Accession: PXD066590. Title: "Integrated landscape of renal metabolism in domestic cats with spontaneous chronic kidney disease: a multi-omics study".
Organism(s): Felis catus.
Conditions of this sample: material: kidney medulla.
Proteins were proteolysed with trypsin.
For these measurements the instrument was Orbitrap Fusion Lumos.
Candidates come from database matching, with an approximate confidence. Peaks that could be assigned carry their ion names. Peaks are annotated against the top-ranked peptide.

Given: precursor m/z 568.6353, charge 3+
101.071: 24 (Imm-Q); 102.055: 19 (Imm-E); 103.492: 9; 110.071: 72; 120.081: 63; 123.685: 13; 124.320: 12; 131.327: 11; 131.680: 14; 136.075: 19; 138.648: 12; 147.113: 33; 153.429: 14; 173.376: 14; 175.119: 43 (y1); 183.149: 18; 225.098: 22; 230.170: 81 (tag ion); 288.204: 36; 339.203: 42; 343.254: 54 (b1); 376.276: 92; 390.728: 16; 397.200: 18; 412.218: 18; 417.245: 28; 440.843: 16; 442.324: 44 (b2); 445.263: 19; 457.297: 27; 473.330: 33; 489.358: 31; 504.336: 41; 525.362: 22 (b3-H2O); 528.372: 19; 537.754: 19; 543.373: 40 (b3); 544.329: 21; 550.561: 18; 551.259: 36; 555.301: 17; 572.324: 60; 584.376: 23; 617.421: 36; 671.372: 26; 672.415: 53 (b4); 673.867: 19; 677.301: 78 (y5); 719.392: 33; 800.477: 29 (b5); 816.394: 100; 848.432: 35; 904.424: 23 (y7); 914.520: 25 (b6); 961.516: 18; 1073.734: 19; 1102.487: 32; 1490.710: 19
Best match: [TMT6plex]-LVTEQNLSDNWR
Certainty: confident, 99%
Calculated monoisotopic mass: 1702.8841 Da
Source protein: Low molecular weight phosphotyrosine protein phosphatase (A0ABI7VQE3)
Protein's organism: Felis catus
Measured neutral mass: 1702.884 Da
Residues whose order the peaks leave open: S8-W11